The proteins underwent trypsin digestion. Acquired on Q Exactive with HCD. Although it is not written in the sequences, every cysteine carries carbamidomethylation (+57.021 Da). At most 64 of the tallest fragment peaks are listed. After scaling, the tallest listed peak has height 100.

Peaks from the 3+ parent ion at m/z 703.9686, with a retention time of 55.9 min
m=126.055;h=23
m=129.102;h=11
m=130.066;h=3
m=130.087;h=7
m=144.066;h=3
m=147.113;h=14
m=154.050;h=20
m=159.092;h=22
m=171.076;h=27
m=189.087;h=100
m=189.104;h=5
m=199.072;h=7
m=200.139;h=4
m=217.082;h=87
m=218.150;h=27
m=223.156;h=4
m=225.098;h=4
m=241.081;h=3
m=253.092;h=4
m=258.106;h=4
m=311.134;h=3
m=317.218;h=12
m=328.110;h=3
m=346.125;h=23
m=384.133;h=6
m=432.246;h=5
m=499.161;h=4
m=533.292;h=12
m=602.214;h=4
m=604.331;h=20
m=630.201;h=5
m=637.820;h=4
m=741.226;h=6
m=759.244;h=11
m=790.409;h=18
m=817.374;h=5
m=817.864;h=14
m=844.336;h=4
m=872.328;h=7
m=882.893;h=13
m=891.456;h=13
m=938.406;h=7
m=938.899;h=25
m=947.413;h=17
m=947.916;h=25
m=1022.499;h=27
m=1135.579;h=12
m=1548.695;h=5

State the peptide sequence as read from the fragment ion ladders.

The precursor is at m/z 703.9686, its charge is 3+, and its neutral mass is 2108.884 Da.

y series from the C-terminal end, starting value H2O + H+ (19.018):
y1 147.113: +128.095 = K
y2 218.150: +71.037 = A
y3 317.218: +99.068 = V
y4 432.246: +115.028 = D
y5 533.292: +101.046 = T
y6 604.331: +71.039 = A
y7 790.409: +186.078 = W
y8 891.456: +101.047 = T
y9 1022.499: +131.043 = M
y10 1135.579: +113.080 = L/I
Going from the last y ion to the whole peptide (MH+): 974.31 = a gap, left open

Series: b; read from: N-terminus; start: a proton (1.007):
b2 217.082: +216.075 = a gap (could be D + T, or E + S, in either order)
b3 346.125: +129.043 = E

From b 346.125, y 1135.579 and the neutral mass: 629.19 = a gap, left open

Putting the steps together: [216.075 Da]E[629.19 Da]LMTWATDVAK. This is not a full sequence. L = Leu or Ile.

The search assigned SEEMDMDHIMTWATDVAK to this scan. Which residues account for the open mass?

The gap of 216.075 is SE, calculated 216.075.
The gap of 629.19 is MDMDH, calculated 629.194.
The whole peptide comes to 2108.885 Da, against 2108.884 measured.

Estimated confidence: 99%
Assigned peaks:
- 147.113: y1
- 218.150: y2
- 317.218: y3
- 432.246: y4
- 533.292: y5
- 604.331: y6
- 790.409: y7
- 891.456: y8
- 1022.499: y9
- 1135.579: y10
- 817.374: y14++
- 882.893: y15++
- 947.413: y16++
- 217.082: b2
- 346.125: b3
- 129.102: y1-H2O
- 130.087: y1-NH3
- 200.139: y2-H2O
- 938.406: y16-H2O++
- 938.899: y16-NH3++
- 199.072: b2-H2O
- 189.087: a2
- 225.098: int. DH-CO
- 253.092: int. DH
- 384.133: int. MDH
- 499.161: int. DMDH
- 159.092: imm. W
- 947.916: y16++ iso1